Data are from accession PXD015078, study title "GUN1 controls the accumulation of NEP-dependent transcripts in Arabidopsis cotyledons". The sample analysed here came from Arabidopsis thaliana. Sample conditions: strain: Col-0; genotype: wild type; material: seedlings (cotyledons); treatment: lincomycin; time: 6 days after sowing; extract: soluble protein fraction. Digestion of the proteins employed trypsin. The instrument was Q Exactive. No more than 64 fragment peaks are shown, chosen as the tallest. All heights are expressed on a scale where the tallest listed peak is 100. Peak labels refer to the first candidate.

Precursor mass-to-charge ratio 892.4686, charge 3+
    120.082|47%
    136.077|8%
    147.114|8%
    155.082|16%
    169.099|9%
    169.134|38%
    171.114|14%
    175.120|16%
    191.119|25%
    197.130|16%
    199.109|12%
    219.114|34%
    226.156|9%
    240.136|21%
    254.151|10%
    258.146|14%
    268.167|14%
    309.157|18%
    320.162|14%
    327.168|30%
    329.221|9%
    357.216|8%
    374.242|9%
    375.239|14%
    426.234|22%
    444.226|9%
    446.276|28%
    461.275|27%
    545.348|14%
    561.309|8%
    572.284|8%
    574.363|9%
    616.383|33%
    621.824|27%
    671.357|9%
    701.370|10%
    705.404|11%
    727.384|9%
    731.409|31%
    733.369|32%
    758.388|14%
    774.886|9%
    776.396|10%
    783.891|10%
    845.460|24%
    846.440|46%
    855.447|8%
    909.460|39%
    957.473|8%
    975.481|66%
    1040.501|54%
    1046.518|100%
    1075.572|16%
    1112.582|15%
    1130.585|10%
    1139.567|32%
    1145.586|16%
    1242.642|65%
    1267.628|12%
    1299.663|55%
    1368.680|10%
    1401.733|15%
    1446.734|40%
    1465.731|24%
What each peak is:
175.120 → y1 +R
375.239 → y3 +TV
446.276 → y4 +A
545.348 → y5 +V
616.383 → y6 +A
731.409 → y7 +D
846.440 → y8 +D
975.481 → y9 +E
1046.518 → y10 +A
1145.586 → y11 +V
1242.642 → y12 +P
621.824 → y12++
1299.663 → y13 +G
1446.734 → y14 +F
258.146 → b3 +VSA
357.216 → b4 +V
561.309 → b6 +GF
776.396 → b9 +GAS
1130.585 → b13
957.473 → y9-H2O
169.099 → b2-H2O
240.136 → b3-H2O
671.357 → b8-H2O
758.388 → b9-H2O
855.447 → b10-H2O
1112.582 → b13-H2O
329.221 → a4
155.082 → internal GP
169.134 → internal PV-CO
171.114 → internal AV
197.130 → internal PV
254.151 → internal GPV
268.167 → internal PLG
120.082 → Imm-F
Best match: VSAVGFGASPLGSVFGPVAEDDAVATVR
Probability: 99%
Mods: none
Chemical formula: C119H187N31O39
Monoisotopic mass: 2674.3602 Da
Share of listed intensity explained: 61%
Cleavages seen: 18 of 27
Order not shown by the fragments: V1-A3, G5-F6, G7-S9, P10-S13, T26-V27